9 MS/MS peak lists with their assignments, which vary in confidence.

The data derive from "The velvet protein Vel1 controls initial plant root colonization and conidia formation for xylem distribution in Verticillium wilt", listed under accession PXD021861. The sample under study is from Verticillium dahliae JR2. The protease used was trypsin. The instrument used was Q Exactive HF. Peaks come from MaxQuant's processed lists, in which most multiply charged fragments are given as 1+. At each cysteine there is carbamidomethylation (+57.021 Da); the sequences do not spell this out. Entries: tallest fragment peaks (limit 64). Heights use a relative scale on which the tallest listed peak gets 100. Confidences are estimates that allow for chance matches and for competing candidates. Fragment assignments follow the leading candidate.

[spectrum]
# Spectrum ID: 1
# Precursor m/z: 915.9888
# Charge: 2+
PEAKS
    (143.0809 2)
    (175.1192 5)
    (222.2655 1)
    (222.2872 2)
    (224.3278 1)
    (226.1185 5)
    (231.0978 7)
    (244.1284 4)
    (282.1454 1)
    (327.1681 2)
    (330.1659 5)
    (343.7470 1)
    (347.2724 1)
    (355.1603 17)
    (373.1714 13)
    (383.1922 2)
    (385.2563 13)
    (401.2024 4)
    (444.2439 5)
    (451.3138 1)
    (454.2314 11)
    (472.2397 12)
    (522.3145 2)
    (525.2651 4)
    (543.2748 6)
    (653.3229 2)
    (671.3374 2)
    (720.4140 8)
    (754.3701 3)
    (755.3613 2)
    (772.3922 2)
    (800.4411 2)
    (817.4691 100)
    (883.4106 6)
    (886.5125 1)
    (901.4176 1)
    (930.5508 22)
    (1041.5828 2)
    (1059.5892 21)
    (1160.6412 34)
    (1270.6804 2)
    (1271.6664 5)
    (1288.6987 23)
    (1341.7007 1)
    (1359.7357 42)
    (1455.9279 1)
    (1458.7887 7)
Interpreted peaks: 143.08 is b2, 175.12 is y1, 226.12 is b3-H2O, 231.10 is int(TE), 244.13 is b3, 330.17 is int(TEV), 355.16 is b4-H2O, 373.17 is b4, 385.26 is y3, 401.20 is int(ATEV), 444.24 is a5, 454.23 is b5-H2O, 472.24 is b5, 522.31 is y4, 525.27 is b6-H2O, 543.27 is b6, 653.32 is b7-H2O, 671.34 is b7, 720.41 is y6, 754.37 is b8-H2O, 755.36 is b8-NH3, 772.39 is b8, 800.44 is y7-NH3, 817.47 is y7, 883.41 is b9-H2O, 901.42 is b9, 930.55 is y8, 1041.58 is y9-H2O, 1059.59 is y9, 1160.64 is y10, 1270.68 is y11-H2O, 1271.67 is y11-NH3, 1288.70 is y11, 1359.74 is y12, 1458.79 is y13
Best match: AATEVAQTELPPTHPIR (very strong)
Chemical formula: C80H131N23O26; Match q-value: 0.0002; Organism: Verticillium dahliae

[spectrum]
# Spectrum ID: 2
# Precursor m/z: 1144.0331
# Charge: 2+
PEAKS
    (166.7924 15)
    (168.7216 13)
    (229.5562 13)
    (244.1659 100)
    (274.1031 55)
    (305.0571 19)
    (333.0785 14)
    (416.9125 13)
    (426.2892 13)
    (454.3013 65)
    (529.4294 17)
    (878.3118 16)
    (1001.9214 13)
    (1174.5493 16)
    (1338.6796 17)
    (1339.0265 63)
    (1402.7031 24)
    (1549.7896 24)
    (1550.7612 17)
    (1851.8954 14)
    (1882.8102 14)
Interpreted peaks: 244.17 is y2, 274.10 is b3, 454.30 is y4, 1402.70 is y12, 1549.79 is y13
Best match: SDAYATEFDLEAEEYVPIPK (strong)
Chemical formula: C104H151N21O37; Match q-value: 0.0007

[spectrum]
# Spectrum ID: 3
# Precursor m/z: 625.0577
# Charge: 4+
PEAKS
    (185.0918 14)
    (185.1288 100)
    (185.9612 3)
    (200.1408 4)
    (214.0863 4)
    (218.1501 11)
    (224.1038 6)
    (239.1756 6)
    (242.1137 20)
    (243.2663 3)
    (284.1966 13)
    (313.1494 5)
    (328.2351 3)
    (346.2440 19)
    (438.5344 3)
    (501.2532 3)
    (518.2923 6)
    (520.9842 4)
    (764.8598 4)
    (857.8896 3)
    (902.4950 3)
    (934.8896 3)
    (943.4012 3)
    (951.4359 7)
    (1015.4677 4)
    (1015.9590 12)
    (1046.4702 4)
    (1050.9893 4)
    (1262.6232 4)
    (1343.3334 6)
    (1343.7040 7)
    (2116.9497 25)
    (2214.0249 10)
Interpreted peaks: 185.09 is int(PS), 185.13 is b2, 200.14 is y2-H2O, 218.15 is y2, 224.10 is int(PSG-H2O), 242.11 is int(PSG), 284.20 is b3, 313.15 is int(PSGA), 328.24 is y3-H2O, 346.24 is y3, 518.29 is y5, 764.86 is y13²⁺, 902.50 is y8, 951.44 is y17²⁺, 1015.47 is y19²⁺, 1262.62 is y11, 2116.95 is y20, 2214.02 is y21
Best match: AIVPSGASTGQHEACELRDGDKAK (strong)
Chemical formula: C102H169N33O38S; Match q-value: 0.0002; Organism: Verticillium dahliae

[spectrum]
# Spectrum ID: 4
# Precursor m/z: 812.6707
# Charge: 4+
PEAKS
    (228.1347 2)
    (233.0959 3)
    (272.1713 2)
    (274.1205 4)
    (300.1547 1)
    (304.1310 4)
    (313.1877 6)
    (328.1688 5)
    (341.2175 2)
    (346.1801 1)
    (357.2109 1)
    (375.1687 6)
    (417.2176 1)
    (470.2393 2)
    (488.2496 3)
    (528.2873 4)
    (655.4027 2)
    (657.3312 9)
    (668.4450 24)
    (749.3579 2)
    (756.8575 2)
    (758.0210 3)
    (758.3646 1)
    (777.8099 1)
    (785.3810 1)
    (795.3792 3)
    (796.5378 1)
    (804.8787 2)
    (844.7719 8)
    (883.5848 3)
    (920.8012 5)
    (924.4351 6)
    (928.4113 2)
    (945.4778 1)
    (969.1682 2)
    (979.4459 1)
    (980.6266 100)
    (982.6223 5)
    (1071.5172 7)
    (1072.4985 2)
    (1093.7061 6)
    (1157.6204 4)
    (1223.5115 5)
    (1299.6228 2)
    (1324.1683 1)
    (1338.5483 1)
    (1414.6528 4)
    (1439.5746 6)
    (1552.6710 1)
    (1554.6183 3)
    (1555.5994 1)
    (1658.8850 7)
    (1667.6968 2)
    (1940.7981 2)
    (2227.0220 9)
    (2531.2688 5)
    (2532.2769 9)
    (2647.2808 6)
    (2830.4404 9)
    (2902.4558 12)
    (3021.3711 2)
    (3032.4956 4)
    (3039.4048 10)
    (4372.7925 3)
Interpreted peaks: 233.10 is int(TM), 274.12 is int(MAA), 300.15 is int(AID), 304.13 is int(TMA), 313.19 is int(PSK), 328.17 is b3-H2O, 346.18 is b3, 375.17 is int(TMAA), 417.22 is b4, 470.24 is b5-H2O, 488.25 is b5, 655.40 is y12²⁺, 668.45 is y6, 796.54 is y7, 844.77 is y23³⁺, 883.58 is y8, 920.80 is y25³⁺, 980.63 is y9, 1093.71 is y10, 1324.17 is y24²⁺, 2532.28 is y23, 2647.28 is y24, 2902.46 is y27
Best match: ITMAAIDPTRPEGPEDEDSEIPSKPLAVLR (strong)
Chemical formula: C140H231N37O49S; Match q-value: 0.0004

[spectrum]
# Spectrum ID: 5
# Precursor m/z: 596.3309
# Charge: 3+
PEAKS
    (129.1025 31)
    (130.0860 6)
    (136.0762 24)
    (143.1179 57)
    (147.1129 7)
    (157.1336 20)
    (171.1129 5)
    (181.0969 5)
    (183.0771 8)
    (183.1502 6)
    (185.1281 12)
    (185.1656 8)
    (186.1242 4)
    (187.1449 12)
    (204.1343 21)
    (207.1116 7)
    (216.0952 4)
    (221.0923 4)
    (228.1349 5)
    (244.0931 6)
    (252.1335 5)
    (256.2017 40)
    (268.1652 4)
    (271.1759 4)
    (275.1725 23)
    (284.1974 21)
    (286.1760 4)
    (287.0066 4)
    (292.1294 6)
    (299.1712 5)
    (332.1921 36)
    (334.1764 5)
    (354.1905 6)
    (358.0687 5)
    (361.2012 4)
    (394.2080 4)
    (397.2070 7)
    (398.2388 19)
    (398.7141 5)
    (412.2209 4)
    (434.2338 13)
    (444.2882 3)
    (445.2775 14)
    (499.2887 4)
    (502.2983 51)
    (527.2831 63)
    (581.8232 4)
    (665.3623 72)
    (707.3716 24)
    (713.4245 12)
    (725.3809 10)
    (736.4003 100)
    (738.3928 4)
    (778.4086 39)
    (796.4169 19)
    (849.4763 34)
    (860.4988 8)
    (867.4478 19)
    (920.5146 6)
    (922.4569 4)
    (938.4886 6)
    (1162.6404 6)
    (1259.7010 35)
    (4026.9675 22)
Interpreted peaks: no assignments
Best match: no reliable match

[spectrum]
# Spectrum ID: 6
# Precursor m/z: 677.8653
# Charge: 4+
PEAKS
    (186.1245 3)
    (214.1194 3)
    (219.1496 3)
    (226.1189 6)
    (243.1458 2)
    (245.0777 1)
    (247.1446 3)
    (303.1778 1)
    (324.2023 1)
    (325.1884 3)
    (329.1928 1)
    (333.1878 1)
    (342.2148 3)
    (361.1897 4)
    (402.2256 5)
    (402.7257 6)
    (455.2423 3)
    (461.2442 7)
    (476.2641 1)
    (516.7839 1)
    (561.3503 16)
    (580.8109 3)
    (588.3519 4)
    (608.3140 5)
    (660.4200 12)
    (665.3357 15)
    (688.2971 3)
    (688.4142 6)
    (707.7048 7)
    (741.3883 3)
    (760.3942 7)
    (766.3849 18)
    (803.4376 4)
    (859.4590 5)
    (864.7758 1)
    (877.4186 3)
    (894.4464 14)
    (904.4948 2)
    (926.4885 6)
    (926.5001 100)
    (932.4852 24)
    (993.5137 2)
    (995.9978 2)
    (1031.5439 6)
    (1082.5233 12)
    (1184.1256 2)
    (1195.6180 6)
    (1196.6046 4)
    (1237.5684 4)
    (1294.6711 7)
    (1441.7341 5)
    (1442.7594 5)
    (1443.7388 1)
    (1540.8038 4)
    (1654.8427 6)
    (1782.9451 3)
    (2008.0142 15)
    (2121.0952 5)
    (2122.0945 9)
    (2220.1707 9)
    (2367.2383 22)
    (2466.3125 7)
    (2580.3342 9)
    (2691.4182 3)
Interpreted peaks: 186.12 is int(NV-CO), 214.12 is int(NV), 219.15 is int(VF-CO), 226.12 is b2-NH3, 243.15 is b2, 247.14 is int(VF), 324.20 is b3-H2O, 325.19 is b3-NH3, 329.19 is y3, 342.21 is b3, 361.19 is int(NVF), 455.24 is y8-NH3²⁺, 476.26 is b13³⁺, 588.35 is b5, 707.70 is y19³⁺, 741.39 is y6-NH3, 926.50 is y8, 996.00 is y18-NH3²⁺, 1184.13 is y21²⁺, 1782.95 is b16, 2008.01 is y18, 2121.10 is y19, 2122.09 is y19 iso1, 2220.17 is y20, 2367.24 is y21, 2466.31 is y22, 2580.33 is y23
Best match: KNVFVIGATNRPEQLDPALCRPGR (strong)
Chemical formula: C117H194N38O34S; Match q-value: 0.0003; Organism: Verticillium dahliae

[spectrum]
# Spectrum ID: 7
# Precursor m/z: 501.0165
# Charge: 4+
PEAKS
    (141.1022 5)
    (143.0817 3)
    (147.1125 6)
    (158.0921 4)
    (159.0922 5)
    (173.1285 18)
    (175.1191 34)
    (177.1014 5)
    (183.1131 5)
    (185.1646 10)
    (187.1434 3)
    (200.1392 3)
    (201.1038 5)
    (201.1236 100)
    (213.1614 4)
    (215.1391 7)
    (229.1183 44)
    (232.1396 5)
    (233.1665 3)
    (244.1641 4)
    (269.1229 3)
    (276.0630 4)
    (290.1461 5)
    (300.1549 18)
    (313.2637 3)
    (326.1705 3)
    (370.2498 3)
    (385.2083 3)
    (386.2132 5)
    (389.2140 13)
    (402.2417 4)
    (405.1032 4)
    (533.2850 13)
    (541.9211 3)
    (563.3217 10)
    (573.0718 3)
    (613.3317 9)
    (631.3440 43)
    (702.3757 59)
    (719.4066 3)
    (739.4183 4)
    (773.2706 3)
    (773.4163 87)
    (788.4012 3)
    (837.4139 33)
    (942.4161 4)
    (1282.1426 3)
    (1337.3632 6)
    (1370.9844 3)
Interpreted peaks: 158.09 is y1-NH3, 159.09 is imm(W), 175.12 is y1, 563.32 is b5, 631.34 is b12²⁺, 702.38 is b7-NH3, 719.41 is b7, 837.41 is y6
Best match: KLTGYVGFANLPNQWHR (strong)
Chemical formula: C93H137N27O23; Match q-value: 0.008

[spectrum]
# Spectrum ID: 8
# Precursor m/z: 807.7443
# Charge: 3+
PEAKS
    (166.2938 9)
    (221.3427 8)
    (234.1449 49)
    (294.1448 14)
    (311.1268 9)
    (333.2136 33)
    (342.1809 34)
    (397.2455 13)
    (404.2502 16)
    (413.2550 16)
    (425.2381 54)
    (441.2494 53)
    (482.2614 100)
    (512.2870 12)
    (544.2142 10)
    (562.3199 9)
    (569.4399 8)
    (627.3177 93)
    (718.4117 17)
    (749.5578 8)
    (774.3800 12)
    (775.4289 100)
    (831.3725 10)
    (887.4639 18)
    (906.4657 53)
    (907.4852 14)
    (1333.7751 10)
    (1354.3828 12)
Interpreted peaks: 234.14 is y2, 294.14 is b3-H2O, 333.21 is y3, 342.18 is int(PPF), 397.25 is a4, 404.25 is y4, 425.24 is b4, 441.25 is int(PPFV), 482.26 is b5, 512.29 is int(PPFVA), 562.32 is y6, 627.32 is int(PPFVAD), 718.41 is y8, 775.43 is y9, 906.47 is y10
Best match: (-17.03)-QTVLGM(+15.99)PPFVADFLMGGVSAAVSK (strong)
Chemical formula: C110H173N25O32S2; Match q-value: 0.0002; Organism: Verticillium dahliae

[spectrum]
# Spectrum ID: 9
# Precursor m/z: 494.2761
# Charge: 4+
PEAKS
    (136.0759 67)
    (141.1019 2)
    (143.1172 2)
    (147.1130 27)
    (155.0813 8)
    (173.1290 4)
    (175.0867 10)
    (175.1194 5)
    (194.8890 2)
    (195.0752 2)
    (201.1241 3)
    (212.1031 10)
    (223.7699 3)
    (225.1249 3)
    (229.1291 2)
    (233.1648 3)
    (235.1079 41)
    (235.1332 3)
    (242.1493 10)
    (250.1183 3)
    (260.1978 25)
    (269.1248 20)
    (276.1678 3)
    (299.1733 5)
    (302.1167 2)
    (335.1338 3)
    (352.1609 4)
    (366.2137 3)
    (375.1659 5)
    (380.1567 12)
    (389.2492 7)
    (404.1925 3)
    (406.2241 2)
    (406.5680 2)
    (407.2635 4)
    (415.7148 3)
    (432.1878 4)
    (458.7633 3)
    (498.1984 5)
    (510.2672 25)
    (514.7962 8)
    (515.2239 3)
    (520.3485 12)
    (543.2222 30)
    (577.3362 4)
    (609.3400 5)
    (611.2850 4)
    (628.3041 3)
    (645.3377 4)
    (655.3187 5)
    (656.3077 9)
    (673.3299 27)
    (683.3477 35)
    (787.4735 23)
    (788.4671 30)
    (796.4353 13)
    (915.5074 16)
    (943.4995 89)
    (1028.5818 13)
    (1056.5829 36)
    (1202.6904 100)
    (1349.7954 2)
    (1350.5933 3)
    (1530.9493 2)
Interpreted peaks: 136.08 is imm(Y), 147.11 is y1, 225.12 is b2-NH3, 242.15 is b2, 260.20 is y2, 269.12 is int(GPN), 299.17 is b3, 375.17 is int(PNY), 407.26 is y3, 432.19 is int(GPNY), 510.27 is b5, 520.35 is y4, 645.34 is a6, 655.32 is b6-H2O, 656.31 is b6-NH3, 673.33 is b6, 683.35 is int(PGRKED), 1202.69 is y10
Best match: IQGPNYVPGRKEDLFIK (very strong)
Chemical formula: C91H144N24O25; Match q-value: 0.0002; Organism: Verticillium dahliae